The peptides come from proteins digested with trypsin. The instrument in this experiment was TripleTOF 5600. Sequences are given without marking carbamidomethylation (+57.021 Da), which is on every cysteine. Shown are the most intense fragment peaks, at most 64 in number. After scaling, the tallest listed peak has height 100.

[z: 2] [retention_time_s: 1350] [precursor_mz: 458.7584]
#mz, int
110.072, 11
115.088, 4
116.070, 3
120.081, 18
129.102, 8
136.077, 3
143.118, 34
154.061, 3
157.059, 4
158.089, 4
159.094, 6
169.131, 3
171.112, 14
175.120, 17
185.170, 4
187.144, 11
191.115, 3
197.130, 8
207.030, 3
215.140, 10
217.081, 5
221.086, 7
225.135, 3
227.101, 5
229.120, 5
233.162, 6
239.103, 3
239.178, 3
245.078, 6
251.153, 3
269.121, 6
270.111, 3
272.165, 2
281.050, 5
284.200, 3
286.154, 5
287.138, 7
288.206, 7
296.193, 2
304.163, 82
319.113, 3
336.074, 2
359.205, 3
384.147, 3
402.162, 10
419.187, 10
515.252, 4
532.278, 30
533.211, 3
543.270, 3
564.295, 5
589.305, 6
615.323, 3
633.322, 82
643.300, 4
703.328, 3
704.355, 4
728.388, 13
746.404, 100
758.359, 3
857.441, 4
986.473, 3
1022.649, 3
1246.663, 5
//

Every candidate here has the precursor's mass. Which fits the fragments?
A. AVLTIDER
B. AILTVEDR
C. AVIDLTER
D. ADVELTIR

A

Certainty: 99%
Fragment ions: 143.118 a2, 158.089 y1-NH3, 171.112 b2, 175.120 y1, 187.144 int(LT-CO), 197.130 int(LT-H2O), 215.140 int(LT), 217.081 int(DE-CO), 229.120 int(ID), 245.078 int(DE), 284.200 b3, 286.154 y2-H2O, 287.138 y2-NH3, 304.163 y2, 402.162 y3-NH3, 419.187 y3, 515.252 y4-NH3, 532.278 y4, 633.322 y5, 728.388 y6-H2O, 746.404 y6